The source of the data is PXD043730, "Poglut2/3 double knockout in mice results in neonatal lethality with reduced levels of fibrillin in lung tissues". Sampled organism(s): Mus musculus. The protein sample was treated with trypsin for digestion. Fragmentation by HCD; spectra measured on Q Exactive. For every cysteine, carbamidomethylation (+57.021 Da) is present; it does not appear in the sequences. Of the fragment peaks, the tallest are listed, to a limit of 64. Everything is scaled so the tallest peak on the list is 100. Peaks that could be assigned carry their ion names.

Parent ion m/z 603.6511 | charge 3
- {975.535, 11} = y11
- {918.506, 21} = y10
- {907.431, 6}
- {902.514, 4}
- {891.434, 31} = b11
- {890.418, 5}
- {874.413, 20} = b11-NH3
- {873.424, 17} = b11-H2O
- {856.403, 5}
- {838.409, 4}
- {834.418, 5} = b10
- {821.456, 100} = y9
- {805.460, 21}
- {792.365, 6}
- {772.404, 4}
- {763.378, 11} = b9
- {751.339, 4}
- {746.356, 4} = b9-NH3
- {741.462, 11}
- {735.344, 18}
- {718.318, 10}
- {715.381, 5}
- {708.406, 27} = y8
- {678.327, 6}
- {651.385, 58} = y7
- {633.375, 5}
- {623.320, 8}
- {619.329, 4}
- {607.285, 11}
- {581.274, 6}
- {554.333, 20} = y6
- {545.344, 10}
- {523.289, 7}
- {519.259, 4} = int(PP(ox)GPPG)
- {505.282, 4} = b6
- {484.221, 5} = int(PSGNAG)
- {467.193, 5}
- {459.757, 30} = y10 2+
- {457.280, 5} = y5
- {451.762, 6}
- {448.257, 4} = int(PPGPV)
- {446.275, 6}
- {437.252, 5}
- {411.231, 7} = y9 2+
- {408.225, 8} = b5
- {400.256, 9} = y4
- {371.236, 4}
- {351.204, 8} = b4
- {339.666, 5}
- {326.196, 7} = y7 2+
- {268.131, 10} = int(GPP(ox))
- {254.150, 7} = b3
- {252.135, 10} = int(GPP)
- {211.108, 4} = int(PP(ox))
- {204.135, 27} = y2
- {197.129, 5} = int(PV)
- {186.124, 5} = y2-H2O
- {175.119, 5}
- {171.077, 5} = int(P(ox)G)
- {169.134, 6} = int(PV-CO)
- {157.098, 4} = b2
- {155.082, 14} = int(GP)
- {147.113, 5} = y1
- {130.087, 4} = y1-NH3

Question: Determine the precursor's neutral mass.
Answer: Neutral mass: 1807.931 Da; formula: (m/z − 1.00728) × 3.

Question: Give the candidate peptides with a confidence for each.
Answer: {"VGPPGPSGNAGPP(ox)GPPGPVGK": 0.90}